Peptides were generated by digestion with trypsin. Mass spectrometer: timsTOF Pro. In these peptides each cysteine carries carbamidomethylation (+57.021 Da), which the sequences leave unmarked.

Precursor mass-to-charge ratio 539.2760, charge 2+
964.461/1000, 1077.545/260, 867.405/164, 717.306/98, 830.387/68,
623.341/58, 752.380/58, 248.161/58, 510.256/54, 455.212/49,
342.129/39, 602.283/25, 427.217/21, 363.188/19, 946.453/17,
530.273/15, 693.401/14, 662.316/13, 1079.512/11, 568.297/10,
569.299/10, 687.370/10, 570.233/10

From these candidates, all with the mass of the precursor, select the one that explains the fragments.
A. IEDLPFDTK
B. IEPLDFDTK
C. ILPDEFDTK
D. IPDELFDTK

D, peptide IPDELFDTK.

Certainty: firm, 99%
Fragment assignments: 248.161 is y2; 342.129 is int(PDE); 363.188 is y3; 427.217 is a4; 455.212 is b4; 510.256 is y4; 530.273 is prec-H2O++; 568.297 is b5; 602.283 is int(PDELF); 623.341 is y5; 717.306 is int(PDELFD); 752.380 is y6; 830.387 is b7; 867.405 is y7; 946.453 is y8-H2O; 964.461 is y8; 1077.545 is prec